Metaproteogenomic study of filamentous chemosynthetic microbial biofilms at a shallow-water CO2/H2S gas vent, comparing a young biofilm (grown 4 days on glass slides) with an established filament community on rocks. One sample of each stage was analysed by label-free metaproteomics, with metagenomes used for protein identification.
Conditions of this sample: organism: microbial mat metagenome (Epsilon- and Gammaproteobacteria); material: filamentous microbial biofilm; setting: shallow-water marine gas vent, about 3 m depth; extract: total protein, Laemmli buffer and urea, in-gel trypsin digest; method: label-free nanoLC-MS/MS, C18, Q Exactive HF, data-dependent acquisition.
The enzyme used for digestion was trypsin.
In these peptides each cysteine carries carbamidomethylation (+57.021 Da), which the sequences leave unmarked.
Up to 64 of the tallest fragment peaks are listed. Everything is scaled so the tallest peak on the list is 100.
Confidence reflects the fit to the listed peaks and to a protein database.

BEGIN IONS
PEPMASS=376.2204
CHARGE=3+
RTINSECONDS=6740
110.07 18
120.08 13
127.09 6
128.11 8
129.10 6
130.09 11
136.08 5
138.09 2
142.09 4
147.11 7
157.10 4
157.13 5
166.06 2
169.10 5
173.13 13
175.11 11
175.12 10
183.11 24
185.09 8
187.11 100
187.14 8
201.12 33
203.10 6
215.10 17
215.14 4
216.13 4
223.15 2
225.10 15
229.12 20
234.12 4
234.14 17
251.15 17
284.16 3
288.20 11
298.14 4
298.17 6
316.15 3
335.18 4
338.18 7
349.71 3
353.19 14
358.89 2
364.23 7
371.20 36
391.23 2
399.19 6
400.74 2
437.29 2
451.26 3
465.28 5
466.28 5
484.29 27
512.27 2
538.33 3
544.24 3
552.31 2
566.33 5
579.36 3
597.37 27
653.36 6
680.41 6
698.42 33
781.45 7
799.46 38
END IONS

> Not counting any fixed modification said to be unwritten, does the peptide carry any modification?
No reportable modification.

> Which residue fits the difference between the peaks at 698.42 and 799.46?
Observed 101.04, residue mass 101.05, matched to threonine (T).

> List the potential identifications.
#1 LDVTTLLHSK (firm, 99%)

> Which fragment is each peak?
110.07 immonium H
129.10 y1-H2O
130.09 y1-NH3
147.11 y1
175.11 int(TT-CO)
185.09 int(TT-H2O)
187.11 int(DV-CO)
187.14 int(TL-CO)
201.12 a2
203.10 int(TT)
215.10 int(DV)
215.14 int(TL)
216.13 y2-H2O
223.15 int(LH-CO)
225.10 int(HS)
229.12 b2
234.14 y2
251.15 int(LH)
298.14 int(DVT-H2O)
316.15 int(DVT)
338.18 int(LHS)
349.71 y6^2
353.19 y3-H2O
364.23 int(LLH)
371.20 y3
391.23 y7-H2O^2
451.26 int(LLHS)
465.28 int(TLLH)
466.28 y4-H2O
484.29 y4
512.27 b5-H2O
579.36 y5-H2O
597.37 y5
680.41 y6-H2O
698.42 y6
781.45 y7-H2O
799.46 y7

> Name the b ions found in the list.
b2.

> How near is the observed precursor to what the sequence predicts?
0.0 ppm, based on a calculated m/z of 376.2204.

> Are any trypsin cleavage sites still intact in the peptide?
None.

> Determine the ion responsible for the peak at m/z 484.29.
m/z 484.29 is assigned as y4, that is, the last 4 residues (LHSK), charge 1+.